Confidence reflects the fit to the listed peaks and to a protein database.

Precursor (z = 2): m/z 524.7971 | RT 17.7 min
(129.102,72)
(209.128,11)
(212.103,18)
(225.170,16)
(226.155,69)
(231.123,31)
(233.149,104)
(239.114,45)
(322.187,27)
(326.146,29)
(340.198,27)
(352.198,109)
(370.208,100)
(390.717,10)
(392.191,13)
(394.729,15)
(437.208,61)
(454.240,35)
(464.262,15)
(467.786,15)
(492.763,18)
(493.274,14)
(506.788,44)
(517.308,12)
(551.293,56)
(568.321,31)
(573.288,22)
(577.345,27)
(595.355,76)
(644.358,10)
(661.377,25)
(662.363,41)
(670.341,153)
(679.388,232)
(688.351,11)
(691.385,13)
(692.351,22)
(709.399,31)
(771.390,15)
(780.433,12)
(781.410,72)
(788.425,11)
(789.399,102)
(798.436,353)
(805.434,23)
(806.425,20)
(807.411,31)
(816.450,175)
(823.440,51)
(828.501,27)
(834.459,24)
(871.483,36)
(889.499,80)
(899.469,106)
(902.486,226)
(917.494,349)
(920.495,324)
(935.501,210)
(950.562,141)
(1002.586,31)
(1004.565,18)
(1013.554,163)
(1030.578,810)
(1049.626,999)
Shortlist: {"KPNNPKHTL": "99%"}
Mods: none; Formula: C46H77N15O13; Calculated mass: 1047.5825 Da; Error: -2.7 ppm; Protein: DNA polymerase kappa (POLK, Q9UBT6); Measured neutral mass: 1047.580 Da
Fragment ions:
(129.102,72) "unassigned"
(209.128,11) "b2-NH3"
(212.103,18) "internal PN"
(225.170,16) "unassigned"
(226.155,69) "b2"
(231.123,31) "unassigned"
(233.149,104) "y2"
(239.114,45) "internal HT"
(322.187,27) "b3-H2O"
(326.146,29) "internal PNN"
(340.198,27) "b3"
(352.198,109) "y3-H2O"
(370.208,100) "y3"
(390.717,10) "unassigned"
(392.191,13) "unassigned"
(394.729,15) "unassigned"
(437.208,61) "unassigned"
(454.240,35) "b4"
(464.262,15) "internal PKHT"
(467.786,15) "unassigned"
(492.763,18) "unassigned"
(493.274,14) "unassigned"
(506.788,44) "unassigned"
(517.308,12) "unassigned"
(551.293,56) "b5"
(568.321,31) "unassigned"
(573.288,22) "unassigned"
(577.345,27) "y5-H2O"
(595.355,76) "y5"
(644.358,10) "unassigned"
(661.377,25) "b6-H2O"
(662.363,41) "b6-NH3"
(670.341,153) "unassigned"
(679.388,232) "b6"
(688.351,11) "internal PNNPKH"
(691.385,13) "y6-H2O"
(692.351,22) "unassigned"
(709.399,31) "y6"
(771.390,15) "unassigned"
(780.433,12) "unassigned"
(781.410,72) "unassigned"
(788.425,11) "unassigned"
(789.399,102) "unassigned"
(798.436,353) "b7-H2O"
(805.434,23) "y7-H2O"
(806.425,20) "unassigned"
(807.411,31) "unassigned"
(816.450,175) "b7"
(823.440,51) "y7"
(828.501,27) "unassigned"
(834.459,24) "unassigned"
(871.483,36) "unassigned"
(889.499,80) "a8"
(899.469,106) "unassigned"
(902.486,226) "y8-H2O"
(917.494,349) "b8"
(920.495,324) "y8"
(935.501,210) "unassigned"
(950.562,141) "unassigned"
(1002.586,31) "unassigned"
(1004.565,18) "unassigned"
(1013.554,163) "unassigned"
(1030.578,810) "unassigned"
(1049.626,999) "unassigned"

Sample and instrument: The biological material was derived from Homo sapiens. Sample conditions: strain: C1R.B*07:02; material: B-lymphoblastoid cells; genotype: transfected with HLA-B*07:02; treatment: uninfected; extract: HLA class I peptides immunopurified with W6/32 antibody; fraction: pool 6. Prep note: protease digestion skipped. The instrument used was Q Exactive.